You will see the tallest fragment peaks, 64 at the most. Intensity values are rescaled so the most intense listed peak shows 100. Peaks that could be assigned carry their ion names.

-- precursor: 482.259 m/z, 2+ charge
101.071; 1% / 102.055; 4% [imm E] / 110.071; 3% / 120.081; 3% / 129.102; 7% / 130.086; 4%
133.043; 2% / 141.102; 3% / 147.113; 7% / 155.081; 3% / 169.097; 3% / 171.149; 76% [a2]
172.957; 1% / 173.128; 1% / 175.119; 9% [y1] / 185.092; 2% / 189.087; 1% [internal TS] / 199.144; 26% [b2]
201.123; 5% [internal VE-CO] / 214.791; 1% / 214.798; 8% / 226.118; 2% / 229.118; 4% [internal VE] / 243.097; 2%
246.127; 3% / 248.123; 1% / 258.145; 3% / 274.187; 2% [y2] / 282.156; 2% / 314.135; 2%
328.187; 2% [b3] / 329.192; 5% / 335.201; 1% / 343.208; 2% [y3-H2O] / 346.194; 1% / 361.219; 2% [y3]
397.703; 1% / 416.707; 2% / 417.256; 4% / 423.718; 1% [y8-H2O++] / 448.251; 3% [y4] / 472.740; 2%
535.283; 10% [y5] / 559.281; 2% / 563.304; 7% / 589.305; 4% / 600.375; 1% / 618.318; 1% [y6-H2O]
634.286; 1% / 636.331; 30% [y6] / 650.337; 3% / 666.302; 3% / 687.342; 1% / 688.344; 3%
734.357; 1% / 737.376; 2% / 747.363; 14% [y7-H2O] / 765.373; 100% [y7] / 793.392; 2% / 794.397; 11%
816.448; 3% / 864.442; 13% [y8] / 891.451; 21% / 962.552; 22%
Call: VVETSSSVR
Confidence: firm
Modifications: none; Elemental formula: C39H70N12O16; Calculated mass: 962.5033 Da; Share of listed intensity explained: 65%; Source protein: Kinectin (KTN1, Q86UP2); Residues: 104-112

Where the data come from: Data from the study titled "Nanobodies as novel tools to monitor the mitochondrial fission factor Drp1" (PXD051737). Sample source (organism): Homo sapiens. The sample: strain: U2OS; material: cell lysate pull-down (bound fraction); extract: nanotrap immunoprecipitation. Enzyme: trypsin. Measurements were performed with Q Exactive HF as the instrument. Fragment peaks have been charge-reduced to 1+ wherever their charge could be determined.